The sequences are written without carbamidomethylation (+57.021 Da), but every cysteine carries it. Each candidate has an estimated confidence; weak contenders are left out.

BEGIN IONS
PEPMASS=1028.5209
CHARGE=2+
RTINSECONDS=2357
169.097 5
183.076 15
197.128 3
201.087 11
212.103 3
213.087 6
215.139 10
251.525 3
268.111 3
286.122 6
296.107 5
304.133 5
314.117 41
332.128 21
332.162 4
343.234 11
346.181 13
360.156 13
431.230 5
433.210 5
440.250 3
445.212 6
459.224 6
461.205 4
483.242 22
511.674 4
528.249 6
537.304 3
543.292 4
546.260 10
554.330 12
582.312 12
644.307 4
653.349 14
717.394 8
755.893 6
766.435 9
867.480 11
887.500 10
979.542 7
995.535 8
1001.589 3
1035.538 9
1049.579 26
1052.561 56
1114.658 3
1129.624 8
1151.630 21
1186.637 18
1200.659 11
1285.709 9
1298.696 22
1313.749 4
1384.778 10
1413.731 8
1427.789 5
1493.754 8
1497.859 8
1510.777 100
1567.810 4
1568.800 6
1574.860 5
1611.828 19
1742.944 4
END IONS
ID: [Acetyl]-ASMITPDFVGQTIAVHNGR
Conf.: favoured
Measured neutral mass: 2055.027 Da
Fragment matches: 183.076 = b2-H2O+; 197.128 = int. IT-H2O; 201.087 = b2+; 213.087 = int. PD; 215.139 = int. IT; 304.133 = a3+; 314.117 = b3-H2O+; 332.128 = b3+; 332.162 = int. SMI; 346.181 = y3+; 360.156 = int. PDF; 433.210 = int. SMIT; 445.212 = b4+; 459.224 = int. PDFV; 461.205 = int. TPDF; 483.242 = y4+; 528.249 = b5-H2O+; 546.260 = b5+; 582.312 = y5+; 644.307 = int. PDFVGQ; 653.349 = y6+; 755.893 = y14++; 766.435 = y7+; 867.480 = y8+; 995.535 = y9+; 1035.538 = y10-NH3+; 1052.561 = y10+; 1151.630 = y11+; 1298.696 = y12+; 1413.731 = y13+; 1493.754 = y14-NH3+; 1510.777 = y14+; 1611.828 = y15+

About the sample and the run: Sample origin: Flavobacterium johnsoniae UW101. Experimental condition: strain: UW101; extract: SDS-PAGE gel bands, trypsin digest. The protease here was trypsin. The experiment used Orbitrap Fusion Lumos as its mass spectrometer.